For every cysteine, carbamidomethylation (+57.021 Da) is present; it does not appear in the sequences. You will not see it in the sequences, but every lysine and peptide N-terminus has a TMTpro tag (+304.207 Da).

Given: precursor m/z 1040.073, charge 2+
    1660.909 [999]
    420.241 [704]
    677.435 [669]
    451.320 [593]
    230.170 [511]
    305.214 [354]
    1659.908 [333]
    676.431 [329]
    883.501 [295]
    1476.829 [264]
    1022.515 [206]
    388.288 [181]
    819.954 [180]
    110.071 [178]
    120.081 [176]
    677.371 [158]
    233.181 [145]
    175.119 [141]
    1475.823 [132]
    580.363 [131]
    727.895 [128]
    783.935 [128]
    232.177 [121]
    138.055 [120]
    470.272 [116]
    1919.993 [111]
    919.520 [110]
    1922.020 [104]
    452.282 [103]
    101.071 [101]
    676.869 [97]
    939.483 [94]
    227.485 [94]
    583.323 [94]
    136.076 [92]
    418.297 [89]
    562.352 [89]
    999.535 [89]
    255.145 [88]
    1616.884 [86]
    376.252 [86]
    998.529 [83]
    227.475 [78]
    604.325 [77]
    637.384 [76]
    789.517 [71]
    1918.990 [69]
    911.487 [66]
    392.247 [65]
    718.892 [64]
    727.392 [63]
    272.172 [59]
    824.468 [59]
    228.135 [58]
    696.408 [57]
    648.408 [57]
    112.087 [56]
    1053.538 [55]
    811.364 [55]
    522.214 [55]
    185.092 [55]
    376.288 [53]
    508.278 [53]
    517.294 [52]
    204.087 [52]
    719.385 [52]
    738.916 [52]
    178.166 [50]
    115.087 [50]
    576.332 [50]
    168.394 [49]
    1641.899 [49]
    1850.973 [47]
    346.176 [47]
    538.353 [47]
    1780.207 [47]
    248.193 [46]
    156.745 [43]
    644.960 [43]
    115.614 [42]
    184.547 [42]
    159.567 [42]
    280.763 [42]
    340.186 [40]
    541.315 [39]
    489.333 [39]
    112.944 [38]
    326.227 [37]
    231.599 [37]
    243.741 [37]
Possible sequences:
#1 DPSPGPLIDVSNIPTPR | 99%
Calculated monoisotopic mass: 2078.1333 Da
Backbone bonds with an ion: 8 of 16
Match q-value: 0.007
From protein: Exocyst complex component 4 (Exoc4, O35382)
Residues whose order the peaks leave open: P4-I8, V10-I13, P14-T15
Marked peaks:
175.119: y1
272.172: y2
470.272: y4
883.501: y8
998.529: y9
1475.823: y14
1659.908: y16
420.241: b1
517.294: b2
604.325: b3
255.145: y2-NH3
1641.899: y16-H2O
392.247: a1
576.332: a3
112.087: immonium R-NH3
305.214: tag ion
999.535: y9 isotope

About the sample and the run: Sample organism: Mus musculus. Sample conditions: material: hematopoietic progenitor cells; extract: total proteome; mixed genotypes: Csnk1a1 wild type, heterozygous floxed, haploinsufficient, E98V mutant; fraction: 28. Enzyme: trypsin. These are HCD spectra acquired on Orbitrap Exploris 480.